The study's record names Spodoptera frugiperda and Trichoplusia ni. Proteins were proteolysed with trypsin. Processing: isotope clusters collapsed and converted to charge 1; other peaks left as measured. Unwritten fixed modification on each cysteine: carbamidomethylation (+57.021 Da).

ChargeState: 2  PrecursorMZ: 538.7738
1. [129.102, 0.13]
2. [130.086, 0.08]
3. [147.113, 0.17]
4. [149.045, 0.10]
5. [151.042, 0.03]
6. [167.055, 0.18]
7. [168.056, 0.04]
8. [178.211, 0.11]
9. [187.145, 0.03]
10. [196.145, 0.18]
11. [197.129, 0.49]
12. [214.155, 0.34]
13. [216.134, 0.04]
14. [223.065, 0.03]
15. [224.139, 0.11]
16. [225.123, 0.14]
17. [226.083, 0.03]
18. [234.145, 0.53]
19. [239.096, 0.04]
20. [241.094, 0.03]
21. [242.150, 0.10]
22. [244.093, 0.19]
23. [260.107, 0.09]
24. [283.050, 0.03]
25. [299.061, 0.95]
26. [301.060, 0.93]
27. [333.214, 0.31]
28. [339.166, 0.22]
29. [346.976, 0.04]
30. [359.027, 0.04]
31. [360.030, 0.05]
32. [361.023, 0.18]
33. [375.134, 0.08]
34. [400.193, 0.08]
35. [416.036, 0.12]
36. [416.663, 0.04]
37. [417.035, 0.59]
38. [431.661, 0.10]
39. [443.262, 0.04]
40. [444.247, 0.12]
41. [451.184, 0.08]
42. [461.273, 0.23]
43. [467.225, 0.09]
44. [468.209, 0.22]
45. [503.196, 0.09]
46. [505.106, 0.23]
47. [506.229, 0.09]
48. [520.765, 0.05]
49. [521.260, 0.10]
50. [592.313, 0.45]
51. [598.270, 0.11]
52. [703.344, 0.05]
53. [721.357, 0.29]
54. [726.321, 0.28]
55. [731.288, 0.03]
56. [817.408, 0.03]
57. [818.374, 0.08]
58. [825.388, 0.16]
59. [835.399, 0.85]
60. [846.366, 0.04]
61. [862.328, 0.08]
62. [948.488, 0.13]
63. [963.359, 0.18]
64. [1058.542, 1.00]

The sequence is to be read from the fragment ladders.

The precursor is at m/z 538.7738, its charge is 2+, and its neutral mass is 1075.533 Da.

y series from the C-terminal end, starting value H2O + H+ (19.018):
y1 147.113: +128.095 = K
y2 234.145: +87.032 = S
y3 333.214: +99.069 = V
y4 461.273: +128.059 = Q
y5 592.313: +131.040 = M
y6 721.357: +129.044 = E
y7 835.399: +114.042 = N
y8 948.488: +113.089 = L/I
Gap between the last y ion and the whole peptide (MH+): 128.05 = Q

The peptide assignment is QLNEMQVSK, for which the calculated mass is 1075.533 Da. The steps do not tell L from I, so the letters chosen there are not shown by the ladders.

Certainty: 0.99
Annotated peaks:
147.11	y1+
234.15	y2+
333.21	y3+
461.27	y4+
592.31	y5+
721.36	y6+
835.40	y7+
948.49	y8+
242.15	b2+
129.10	y1-H2O+
130.09	y1-NH3+
216.13	y2-H2O+
443.26	y4-H2O+
444.25	y4-NH3+
703.34	y6-H2O+
818.37	y7-NH3+
224.14	b2-H2O+
225.12	b2-NH3+
339.17	b3-NH3+
467.23	b4-H2O+
468.21	b4-NH3+
598.27	b5-H2O+
726.32	b6-H2O+
825.39	b7-H2O+
214.16	a2+
226.08	int NE-H2O
244.09	int NE
260.11	int MQ
375.13	int NEM
503.20	int NEMQ